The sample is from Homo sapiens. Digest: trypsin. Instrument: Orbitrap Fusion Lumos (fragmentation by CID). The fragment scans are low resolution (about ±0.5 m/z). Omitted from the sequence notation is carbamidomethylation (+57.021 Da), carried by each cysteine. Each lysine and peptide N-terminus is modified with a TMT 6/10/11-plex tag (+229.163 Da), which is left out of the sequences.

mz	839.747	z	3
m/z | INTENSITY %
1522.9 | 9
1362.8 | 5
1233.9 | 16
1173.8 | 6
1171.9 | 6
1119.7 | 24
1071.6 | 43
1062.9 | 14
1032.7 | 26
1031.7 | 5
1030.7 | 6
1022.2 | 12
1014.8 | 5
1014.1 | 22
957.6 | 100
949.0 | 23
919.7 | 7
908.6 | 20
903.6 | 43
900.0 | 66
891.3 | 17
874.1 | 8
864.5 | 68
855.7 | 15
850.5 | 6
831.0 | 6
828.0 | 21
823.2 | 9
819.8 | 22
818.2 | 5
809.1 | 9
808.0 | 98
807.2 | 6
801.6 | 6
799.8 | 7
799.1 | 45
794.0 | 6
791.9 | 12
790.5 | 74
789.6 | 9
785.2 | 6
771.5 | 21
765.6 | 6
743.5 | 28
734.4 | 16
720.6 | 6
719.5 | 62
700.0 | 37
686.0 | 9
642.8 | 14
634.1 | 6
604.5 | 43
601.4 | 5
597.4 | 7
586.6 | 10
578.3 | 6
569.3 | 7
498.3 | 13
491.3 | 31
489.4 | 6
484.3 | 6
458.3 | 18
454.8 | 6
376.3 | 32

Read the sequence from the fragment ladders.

A precursor at m/z 839.747 with charge 3+ means a neutral mass of 2516.219 Da.

y series, read from the C-terminus, starting from water plus a proton (19.018):
y1 376.3: +357.3 = K(+229.16)
y2 491.3: +115.0 = D
y3 604.5: +113.2 = L/I
y4 719.5: +115.0 = D
y5 790.5: +71.0 = A
y6 903.6: +113.1 = L/I
y7 1032.7: +129.1 = E
y8 1119.7: +87.0 = S
y9 1233.9: +114.2 = N
y10 1362.8: +128.9 = E
y11 1522.9: +160.1 = C(+57.02)
MH+ exceeds the last y ion by 994.3, corresponding to a gap that this step does not resolve

b-ion series, N-terminus onward, starting at 1.007 (a proton):
b2 458.3: +457.3 = a gap that fits D + L/I, or E + V, or M + P, or N + N, after taking off the terminal +229.16 (order open)
b? 771.5: +313.2 = a gap that this step does not resolve
b? 908.6: +137.1 = H

The complement of y 1522.9 lies 86.7 from b 908.6: S

So far the sequence reads <457.3><313.2>HSCENSELADLDK, with masses in place of the unread parts. Mass does not tell L from I, so L stands for either.

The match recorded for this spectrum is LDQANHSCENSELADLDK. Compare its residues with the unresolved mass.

- [+229.1629]-LD: calculated 457.274, observed 457.3
- QAN: calculated 313.139, observed 313.2
Total: 2516.222 Da calculated, 2516.219 Da from the precursor.

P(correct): 99%
Ions assigned:
y(1)	376.3
b(6)++	454.8
b(2)	458.3
y(2)	491.3
b(7)++	498.3
b(8)++	578.3
b(3) or y(3)-H2O	586.6
y(3)	604.5
b(9)-H2O++	634.1
b(9)++	642.8
b(10)++	700.0
y(4)	719.5
y(4) iso1	720.6
b(11)-H2O++	734.4
b(11)++ or a(5)	743.5
b(5)	771.5
y(5)	790.5
b(12)-H2O++	799.1
b(12)++	808.0
b(13)-H2O++	855.7
b(13)++	864.5
y(13)++	874.1
b(14)++	900.0
y(6)	903.6
b(6)	908.6
b(15)++	957.6
b(16)++	1014.1
y(16)++	1030.7
y(7)	1032.7
b(17)-H2O++	1062.9
b(17)++	1071.6
y(8)	1119.7
y(9)	1233.9
y(10)	1362.8
y(11)	1522.9